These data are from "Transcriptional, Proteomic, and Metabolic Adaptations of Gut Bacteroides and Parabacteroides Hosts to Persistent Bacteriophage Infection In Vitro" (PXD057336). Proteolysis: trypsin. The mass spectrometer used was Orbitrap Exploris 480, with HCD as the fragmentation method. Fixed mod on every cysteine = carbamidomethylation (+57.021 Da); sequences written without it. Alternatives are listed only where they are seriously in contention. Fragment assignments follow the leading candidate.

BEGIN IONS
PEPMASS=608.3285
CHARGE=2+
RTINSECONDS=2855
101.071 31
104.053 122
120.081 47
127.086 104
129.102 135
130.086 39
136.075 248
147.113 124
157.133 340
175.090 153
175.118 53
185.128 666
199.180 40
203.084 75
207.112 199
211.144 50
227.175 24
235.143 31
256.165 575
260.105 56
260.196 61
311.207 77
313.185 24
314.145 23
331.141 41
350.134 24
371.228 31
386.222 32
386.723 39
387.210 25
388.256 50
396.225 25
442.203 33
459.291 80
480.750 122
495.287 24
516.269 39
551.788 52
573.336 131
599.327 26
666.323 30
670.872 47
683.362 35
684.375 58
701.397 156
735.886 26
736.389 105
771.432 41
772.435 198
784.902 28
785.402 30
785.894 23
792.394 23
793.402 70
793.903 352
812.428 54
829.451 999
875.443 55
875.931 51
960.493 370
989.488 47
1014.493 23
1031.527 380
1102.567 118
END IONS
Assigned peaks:
ion	m/z
y1 +K	147.113
y2 +L	260.196
y3 +Q	388.256
y4 +A	459.291
y5 +N	573.336
y6 +Q	701.397
y7 +A	772.435
y7²⁺	386.723
y8 +G	829.451
y9 +M	960.493
y9²⁺	480.750
y10 +A	1031.527
y10²⁺	516.269
y11 +A	1102.567
y11²⁺	551.788
b2 +LA	185.128
b3 +A	256.165
b4 +M	387.210
y1-H2O	129.102
y1-NH3	130.086
y3-NH3	371.228
y6-NH3	684.375
y8-NH3	812.428
y10-NH3	1014.493
a2	157.133
p-H2O²⁺	599.327
int(AM-CO)	175.090
int(AM)	203.084
int(AMG)	260.105
int(AQL)	313.185
int(AQN)	314.145
int(AAMG)	331.141
int(QNAQ)	442.203
imm. Q	101.071
imm. M	104.053
Putative IDs:
1. LAAMGAQNAQLK, probability 99%
Modifications: none | Molecular formula: C51H90N16O16S | Calculated mass: 1214.6441 Da | Precursor mass error: -1.4 ppm | Measured neutral mass: 1214.642 Da